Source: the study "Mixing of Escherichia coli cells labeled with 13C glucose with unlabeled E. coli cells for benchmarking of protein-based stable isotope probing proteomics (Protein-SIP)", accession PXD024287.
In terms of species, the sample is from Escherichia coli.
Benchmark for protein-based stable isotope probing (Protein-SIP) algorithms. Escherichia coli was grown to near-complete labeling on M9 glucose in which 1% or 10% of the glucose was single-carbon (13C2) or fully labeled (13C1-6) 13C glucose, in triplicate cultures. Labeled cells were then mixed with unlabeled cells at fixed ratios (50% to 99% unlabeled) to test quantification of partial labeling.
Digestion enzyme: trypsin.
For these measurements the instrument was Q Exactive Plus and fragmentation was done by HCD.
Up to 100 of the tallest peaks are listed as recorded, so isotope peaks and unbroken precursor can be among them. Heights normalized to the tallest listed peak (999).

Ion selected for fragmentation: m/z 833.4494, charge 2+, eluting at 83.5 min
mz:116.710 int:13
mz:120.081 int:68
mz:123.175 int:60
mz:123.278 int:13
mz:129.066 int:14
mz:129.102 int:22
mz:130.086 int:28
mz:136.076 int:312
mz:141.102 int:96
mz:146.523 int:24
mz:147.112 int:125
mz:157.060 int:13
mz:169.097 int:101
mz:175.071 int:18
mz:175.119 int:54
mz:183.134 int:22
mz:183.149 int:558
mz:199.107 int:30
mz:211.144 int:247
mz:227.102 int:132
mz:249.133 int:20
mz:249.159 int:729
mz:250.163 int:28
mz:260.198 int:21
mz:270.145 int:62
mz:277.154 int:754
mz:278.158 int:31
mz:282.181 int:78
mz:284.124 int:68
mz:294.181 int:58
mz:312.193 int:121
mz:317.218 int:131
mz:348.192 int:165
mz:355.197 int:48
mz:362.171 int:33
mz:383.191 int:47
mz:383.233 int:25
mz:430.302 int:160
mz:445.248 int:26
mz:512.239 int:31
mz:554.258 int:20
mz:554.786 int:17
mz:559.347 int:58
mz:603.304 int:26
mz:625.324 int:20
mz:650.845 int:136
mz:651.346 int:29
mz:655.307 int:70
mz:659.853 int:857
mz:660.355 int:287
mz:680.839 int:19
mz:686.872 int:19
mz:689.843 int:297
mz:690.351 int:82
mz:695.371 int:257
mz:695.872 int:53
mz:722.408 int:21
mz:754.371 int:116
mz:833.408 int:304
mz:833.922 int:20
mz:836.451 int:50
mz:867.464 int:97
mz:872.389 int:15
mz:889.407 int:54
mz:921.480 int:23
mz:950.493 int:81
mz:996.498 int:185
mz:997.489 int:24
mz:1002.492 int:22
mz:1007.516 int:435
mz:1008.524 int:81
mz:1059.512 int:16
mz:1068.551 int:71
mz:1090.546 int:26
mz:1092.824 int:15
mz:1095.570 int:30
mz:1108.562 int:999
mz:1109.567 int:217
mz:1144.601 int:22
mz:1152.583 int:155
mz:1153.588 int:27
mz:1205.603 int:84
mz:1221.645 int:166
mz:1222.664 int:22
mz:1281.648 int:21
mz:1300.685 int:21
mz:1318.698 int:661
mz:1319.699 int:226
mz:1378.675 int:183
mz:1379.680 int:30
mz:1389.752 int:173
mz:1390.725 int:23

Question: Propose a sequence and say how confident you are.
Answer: YLAPITGNNYELGLK
Confidence in the match: 99%

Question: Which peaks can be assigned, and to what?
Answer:
m/z 129.102: y1-H2O
m/z 130.086: y1-NH3
m/z 136.076: Imm-Y
m/z 141.102: int. AP-CO
m/z 147.112: y1
m/z 169.097: int. AP
m/z 183.149: int. PI-CO
m/z 211.144: int. PI
m/z 249.159: a2
m/z 250.163: a2 iso1
m/z 260.198: y2
m/z 277.154: b2
m/z 278.158: b2 iso1
m/z 282.181: int. LAP
m/z 294.181: int. PIT-H2O
m/z 312.193: int. PIT
m/z 317.218: y3
m/z 348.192: b3
m/z 430.302: y4
m/z 445.248: b4
m/z 554.786: y10++
m/z 559.347: y5
m/z 650.845: y12-H2O++
m/z 651.346: y12-H2O++ iso1
m/z 659.853: y12++
m/z 660.355: y12++ iso1
m/z 695.371: y13++
m/z 695.872: y13++ iso1
m/z 722.408: y6
m/z 836.451: y7
m/z 950.493: y8
m/z 1007.516: y9
m/z 1008.524: y9 iso1
m/z 1090.546: y10-H2O
m/z 1108.562: y10
m/z 1109.567: y10 iso1
m/z 1221.645: y11
m/z 1300.685: y12-H2O
m/z 1318.698: y12
m/z 1319.699: y12 iso1
Probable second peptide in the scan: SSLPEGVEIVTTYDR (2+), giving b2 175.071, y1 175.119, y4 554.258, y5 655.307, y6 754.371, y8 996.498, y9 1095.570, y10 1152.583, y12 1378.675